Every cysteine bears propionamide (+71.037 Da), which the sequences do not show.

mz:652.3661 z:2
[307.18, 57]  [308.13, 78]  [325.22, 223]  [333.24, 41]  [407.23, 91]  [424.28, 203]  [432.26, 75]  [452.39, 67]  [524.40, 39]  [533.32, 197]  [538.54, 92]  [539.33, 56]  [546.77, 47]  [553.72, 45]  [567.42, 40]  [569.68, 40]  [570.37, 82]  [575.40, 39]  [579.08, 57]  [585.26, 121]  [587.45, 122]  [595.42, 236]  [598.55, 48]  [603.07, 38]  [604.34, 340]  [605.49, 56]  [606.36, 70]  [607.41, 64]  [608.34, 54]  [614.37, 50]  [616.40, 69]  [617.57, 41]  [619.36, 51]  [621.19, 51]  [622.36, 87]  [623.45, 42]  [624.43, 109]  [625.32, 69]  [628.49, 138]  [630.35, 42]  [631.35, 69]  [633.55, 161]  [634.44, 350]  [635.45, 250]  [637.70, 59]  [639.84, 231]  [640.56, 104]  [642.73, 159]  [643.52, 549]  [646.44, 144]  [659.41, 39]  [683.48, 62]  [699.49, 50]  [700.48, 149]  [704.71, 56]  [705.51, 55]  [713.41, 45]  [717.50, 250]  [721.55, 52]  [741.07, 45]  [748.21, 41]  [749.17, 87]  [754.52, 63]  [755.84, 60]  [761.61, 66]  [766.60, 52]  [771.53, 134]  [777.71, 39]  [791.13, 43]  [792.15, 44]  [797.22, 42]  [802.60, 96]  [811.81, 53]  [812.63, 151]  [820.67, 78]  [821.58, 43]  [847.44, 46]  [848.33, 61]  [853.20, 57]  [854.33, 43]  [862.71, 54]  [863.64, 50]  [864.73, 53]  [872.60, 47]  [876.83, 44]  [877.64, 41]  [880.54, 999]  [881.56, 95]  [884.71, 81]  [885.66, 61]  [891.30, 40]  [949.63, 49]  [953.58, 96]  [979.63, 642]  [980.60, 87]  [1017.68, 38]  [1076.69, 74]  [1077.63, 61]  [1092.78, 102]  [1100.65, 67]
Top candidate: NPIVYLATVEGK - secure, 99%
PTMs: none
Calculated monoisotopic mass: 1302.7184 Da
Bond coverage: 10 of 11
Neutral mass: 1302.718 Da
Peak annotations:
  307.18 b3-18
  325.22 b3
  333.24 y3
  407.23 b4-17
  424.28 b4
  432.26 y4
  533.32 y5
  570.37 b5-17
  587.45 b5
  595.42 y11^2+
  604.34 y6
  605.49 y6 isotope
  643.52 precursor-18^2+
  683.48 b6-17
  699.49 y7-18
  700.48 b6
  717.50 y7
  754.52 b7-17
  771.53 b7
  872.60 b8
  880.54 y8
  881.56 y8 isotope
  953.58 b9-18
  979.63 y9
  980.60 y9 isotope
  1092.78 y10
  1100.65 b10

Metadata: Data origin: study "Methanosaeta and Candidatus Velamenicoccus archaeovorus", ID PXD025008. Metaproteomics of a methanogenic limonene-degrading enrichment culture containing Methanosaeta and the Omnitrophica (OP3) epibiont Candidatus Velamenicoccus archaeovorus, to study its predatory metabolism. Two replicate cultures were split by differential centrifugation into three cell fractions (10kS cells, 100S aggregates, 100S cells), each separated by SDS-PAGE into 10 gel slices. Sample conditions: run type: fraction series; organism: Methanosaeta and Candidatus Velamenicoccus archaeovorus (enrichment culture); material: cells; medium: methanogenic medium with limonene as carbon source; extract: 10 000 S pellet (10kS cells); fraction: gel slice 10. For digestion, trypsin was used. The measurements used LTQ Orbitrap Velos as the mass spectrometer and CID for fragmentation. The fragment scans are low resolution (about ±0.5 m/z).